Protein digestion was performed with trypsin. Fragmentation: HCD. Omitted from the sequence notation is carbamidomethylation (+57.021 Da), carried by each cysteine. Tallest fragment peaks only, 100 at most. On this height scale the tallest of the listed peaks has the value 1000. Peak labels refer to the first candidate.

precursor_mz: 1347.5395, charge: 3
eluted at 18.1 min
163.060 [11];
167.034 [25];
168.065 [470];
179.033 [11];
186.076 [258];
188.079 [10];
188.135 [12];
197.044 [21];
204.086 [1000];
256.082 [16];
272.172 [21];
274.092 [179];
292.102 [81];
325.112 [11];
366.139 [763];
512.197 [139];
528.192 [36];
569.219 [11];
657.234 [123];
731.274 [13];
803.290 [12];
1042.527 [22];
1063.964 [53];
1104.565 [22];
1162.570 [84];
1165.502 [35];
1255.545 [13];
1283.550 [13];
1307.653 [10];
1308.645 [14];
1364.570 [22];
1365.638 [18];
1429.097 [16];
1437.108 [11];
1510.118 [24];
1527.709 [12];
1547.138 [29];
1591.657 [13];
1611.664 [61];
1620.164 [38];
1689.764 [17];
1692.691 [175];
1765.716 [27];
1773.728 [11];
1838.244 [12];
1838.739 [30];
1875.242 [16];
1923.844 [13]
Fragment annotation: -
Possible peptides: none found
Neutral mass: 4039.597 Da